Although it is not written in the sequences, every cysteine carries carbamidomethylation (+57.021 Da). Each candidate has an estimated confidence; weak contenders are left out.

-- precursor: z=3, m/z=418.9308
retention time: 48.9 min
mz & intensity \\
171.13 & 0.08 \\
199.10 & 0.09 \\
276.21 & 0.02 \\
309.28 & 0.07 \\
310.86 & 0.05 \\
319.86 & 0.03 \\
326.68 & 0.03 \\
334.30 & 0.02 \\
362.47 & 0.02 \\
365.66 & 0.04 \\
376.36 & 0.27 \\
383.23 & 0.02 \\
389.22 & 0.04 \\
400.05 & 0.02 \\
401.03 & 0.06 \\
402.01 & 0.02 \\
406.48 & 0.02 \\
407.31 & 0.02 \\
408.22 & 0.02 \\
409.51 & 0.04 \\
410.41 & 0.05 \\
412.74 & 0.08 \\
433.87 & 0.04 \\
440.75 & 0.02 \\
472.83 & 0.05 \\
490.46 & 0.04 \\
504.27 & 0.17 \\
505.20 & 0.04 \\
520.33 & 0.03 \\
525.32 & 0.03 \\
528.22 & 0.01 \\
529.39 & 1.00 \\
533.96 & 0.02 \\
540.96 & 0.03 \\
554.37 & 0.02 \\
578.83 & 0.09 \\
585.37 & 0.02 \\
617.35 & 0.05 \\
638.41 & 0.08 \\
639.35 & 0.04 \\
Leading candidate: KVPVTLIDITR
How sure: 0.99
Modifications: none
Error: -0.1 ppm
Intensity explained: 32%
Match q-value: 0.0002
Precursor neutral mass: 1253.771 Da
Identified fragments: {"b7++": 376.36, "y4": 504.27, "b6": 638.41, "y5++": 309.28, "y5": 617.35, "y3": 389.22, "y4 M+1": 505.20, "b8++": 433.87, "b6 M+1": 639.35, "b9++": 490.46, "b6++": 319.86, "b10++": 540.96, "b5": 525.32}

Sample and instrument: Digestion: trypsin. Tandem mass spectra were obtained by CID. MS2 resolution: low (0.5 m/z tolerance).